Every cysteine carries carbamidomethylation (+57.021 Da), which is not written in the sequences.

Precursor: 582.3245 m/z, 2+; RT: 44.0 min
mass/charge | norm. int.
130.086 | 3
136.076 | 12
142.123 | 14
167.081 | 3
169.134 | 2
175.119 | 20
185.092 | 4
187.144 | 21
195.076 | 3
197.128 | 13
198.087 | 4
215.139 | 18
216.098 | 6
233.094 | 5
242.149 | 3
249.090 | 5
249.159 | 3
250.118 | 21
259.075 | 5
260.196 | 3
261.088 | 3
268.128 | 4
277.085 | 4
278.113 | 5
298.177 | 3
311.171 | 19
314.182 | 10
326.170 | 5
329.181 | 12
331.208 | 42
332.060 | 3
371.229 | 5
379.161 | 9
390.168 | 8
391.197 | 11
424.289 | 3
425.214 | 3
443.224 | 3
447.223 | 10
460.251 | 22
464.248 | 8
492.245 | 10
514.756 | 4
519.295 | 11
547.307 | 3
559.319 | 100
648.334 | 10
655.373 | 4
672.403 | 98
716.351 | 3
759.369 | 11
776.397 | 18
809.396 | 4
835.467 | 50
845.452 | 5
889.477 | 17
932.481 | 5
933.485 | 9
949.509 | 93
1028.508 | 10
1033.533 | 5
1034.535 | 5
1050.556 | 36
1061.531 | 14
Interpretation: ITNYIVEK[+27.9949]R
Certainty: fairly confident
Error: -0.2 ppm
Explained intensity: 75%
Bond coverage: 8 of 8
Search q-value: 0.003
Protein match: Titin (Ttn, A2ASS6)
What each peak is: 136.08 -> immonium Y, 175.12 -> y1, 187.14 -> a2, 197.13 -> b2-H2O, 198.09 -> internal TN-H2O, 215.14 -> b2, 216.10 -> internal TN, 250.12 -> internal NY-CO, 278.11 -> internal NY, 311.17 -> b3-H2O, 314.18 -> y2-NH3, 329.18 -> b3, 331.21 -> y2, 379.16 -> internal TNY, 391.20 -> internal NYI, 443.22 -> y3-NH3, 460.25 -> y3, 464.25 -> a4, 492.25 -> b4, 559.32 -> y4, 655.37 -> y5-NH3, 672.40 -> y5, 835.47 -> y6, 932.48 -> y7-NH3, 949.51 -> y7, 1033.53 -> y8-NH3, 1034.54 -> y8-NH3 M+1, 1050.56 -> y8

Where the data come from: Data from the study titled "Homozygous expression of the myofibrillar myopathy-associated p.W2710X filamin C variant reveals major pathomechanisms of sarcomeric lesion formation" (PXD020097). The sample material stems from Mus musculus. Experimental condition: material: soleus muscle fiber sarcoplasm, laser-microdissected; extract: tryptic digest. Proteins were digested with trypsin. These spectra were measured on Q Exactive.